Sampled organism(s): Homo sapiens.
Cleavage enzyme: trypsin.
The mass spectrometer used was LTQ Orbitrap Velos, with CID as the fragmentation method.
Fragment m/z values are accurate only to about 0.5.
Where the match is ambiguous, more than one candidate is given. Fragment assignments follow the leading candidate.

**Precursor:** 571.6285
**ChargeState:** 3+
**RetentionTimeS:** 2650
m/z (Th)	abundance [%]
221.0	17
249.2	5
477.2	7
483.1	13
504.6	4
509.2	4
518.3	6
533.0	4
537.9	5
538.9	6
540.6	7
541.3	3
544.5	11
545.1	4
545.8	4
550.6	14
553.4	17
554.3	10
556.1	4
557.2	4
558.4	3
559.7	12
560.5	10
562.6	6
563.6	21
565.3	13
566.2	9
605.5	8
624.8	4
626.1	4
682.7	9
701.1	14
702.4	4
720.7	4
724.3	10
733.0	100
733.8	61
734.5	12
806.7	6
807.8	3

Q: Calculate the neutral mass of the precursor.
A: That works out to 1711.864 Da: (m/z − 1.00728) × 3.

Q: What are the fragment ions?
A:
mz,ion
221.0,a2
249.2,b2
624.8,y10(2+)
682.7,y11(2+)
701.1,b6
733.0,y12(2+)
734.5,y6-H2O
806.7,y13(2+)

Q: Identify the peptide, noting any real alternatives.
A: TFTDHVM[Oxidation]LFTQTKK
Est. probability: 0.99

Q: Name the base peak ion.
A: Peak m/z 733.0 -> y12(2+): the last 12 residues (TDHVMLFTQTKK), charge 2+.

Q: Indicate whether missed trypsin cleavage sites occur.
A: 1 skipped, after K13.

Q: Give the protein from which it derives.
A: Probable ATP-dependent RNA helicase DDX27 (DDX27, Q96GQ7), residues 430 to 443.

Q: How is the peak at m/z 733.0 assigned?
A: At m/z 733.0 the ion is y12(2+), which denotes the last 12 residues (TDHVMLFTQTKK), charge 2+.